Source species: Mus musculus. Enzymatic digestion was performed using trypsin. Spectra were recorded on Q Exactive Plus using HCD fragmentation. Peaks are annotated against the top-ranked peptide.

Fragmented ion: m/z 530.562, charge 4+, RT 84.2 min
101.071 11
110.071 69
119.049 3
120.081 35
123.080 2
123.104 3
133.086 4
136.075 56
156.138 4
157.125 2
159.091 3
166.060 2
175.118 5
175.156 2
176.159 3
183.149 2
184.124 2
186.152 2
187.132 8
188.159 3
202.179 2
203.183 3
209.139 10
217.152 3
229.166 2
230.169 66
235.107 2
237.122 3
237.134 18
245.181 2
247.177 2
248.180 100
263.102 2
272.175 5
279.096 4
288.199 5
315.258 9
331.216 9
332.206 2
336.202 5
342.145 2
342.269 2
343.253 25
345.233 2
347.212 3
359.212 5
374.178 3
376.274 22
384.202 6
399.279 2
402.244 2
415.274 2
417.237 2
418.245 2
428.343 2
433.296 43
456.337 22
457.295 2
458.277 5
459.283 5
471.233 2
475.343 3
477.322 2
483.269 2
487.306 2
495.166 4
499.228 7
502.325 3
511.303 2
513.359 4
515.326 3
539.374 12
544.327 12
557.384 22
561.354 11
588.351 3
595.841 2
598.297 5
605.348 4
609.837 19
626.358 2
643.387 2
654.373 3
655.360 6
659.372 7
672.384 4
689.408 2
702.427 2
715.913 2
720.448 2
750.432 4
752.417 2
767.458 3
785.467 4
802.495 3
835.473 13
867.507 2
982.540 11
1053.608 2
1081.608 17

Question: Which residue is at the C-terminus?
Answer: K = lysine.

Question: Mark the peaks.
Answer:
| m/z | ion |
|---|---|
| 376.274 | y1 |
| 433.296 | y2 |
| 217.152 | y2++ |
| 561.354 | y3 |
| 689.408 | y4 |
| 802.495 | y5 |
| 343.253 | b1 |
| 456.337 | b2 |
| 557.384 | b3 |
| 720.448 | b4 |
| 835.473 | b5 |
| 982.540 | b6 |
| 1081.608 | b7 |
| 609.837 | b8++ |
| 659.372 | b9++ |
| 715.913 | b10++ |
| 544.327 | y3-NH3 |
| 672.384 | y4-NH3 |
| 785.467 | y5-NH3 |
| 511.303 | y7-NH3++ |
| 539.374 | b3-H2O |
| 315.258 | a1 |
| 428.343 | a2 |
| 1053.608 | a7 |
| 209.139 | int(VH-CO) |
| 235.107 | int(DF-CO) |
| 237.134 | int(VH) |
| 263.102 | int(DF) |
| 279.096 | int(YD) |
| 336.202 | int(VHV) |
| 384.202 | int(FVH) |
| 483.269 | int(FVHV) |
| 499.228 | int(DFVH) |
| 101.071 | immonium Q |
| 110.071 | immonium H |
| 120.081 | immonium F |
| 136.075 | immonium Y |
| 230.169 | intact tag |

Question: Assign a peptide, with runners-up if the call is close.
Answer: (+229.16)-ILTYDFVHVIQQGK(+229.16) 99%

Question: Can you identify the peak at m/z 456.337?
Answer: Ion b2 is the peak at m/z 456.337: the first 2 residues (IL), charge 1+.

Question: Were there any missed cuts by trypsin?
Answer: None present.

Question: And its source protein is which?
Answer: Phosphatidylinositol 4,5-bisphosphate 3-kinase catalytic subunit delta isoform (Pik3cd, O35904), residues 932 to 945; it is shared, with other genes numbering 1.